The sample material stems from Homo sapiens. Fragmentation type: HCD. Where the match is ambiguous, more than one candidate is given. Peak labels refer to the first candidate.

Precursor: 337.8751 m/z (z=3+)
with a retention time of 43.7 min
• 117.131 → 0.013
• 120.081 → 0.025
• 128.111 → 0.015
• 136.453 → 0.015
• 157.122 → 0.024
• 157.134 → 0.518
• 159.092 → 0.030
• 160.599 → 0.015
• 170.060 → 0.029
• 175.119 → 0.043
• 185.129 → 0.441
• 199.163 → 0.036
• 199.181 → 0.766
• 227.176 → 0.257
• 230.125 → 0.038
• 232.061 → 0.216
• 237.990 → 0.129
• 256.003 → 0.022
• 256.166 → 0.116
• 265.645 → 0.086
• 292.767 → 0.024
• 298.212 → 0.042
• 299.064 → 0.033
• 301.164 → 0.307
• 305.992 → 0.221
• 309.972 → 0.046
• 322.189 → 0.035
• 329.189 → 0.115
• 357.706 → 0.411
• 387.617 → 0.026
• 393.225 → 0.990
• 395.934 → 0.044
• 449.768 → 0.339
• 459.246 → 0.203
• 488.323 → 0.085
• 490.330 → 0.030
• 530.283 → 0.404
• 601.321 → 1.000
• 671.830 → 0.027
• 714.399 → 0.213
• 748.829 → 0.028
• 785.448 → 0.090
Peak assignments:
- y5, 601.321
- y7^2, 393.225
- a2, 199.181
- int. LA-CO, 157.134
- int. LA, 185.129
- y6^2, 357.706
- y4, 530.283
- y8^2, 449.768
- y5^2, 301.164
- b2, 227.176
- y6, 714.399
- y3, 459.246
- int. ALA, 256.166
- y7, 785.448
- y4^2, 265.645
- y1, 175.119
- b3, 298.212
- y3^2, 230.125
- y2, 322.189
- imm. F, 120.081
Plausible peptides: {"LLALAAHFR": "99%"}
Modifications: none | Molecular formula: C48H78N14O10 | Cleavages seen: 8 of 8 | Source protein: GPI-anchor transamidase component GPAA1 (GPAA1, O43292) | Protein positions: 163-171 | Neutral mass: 1010.603 Da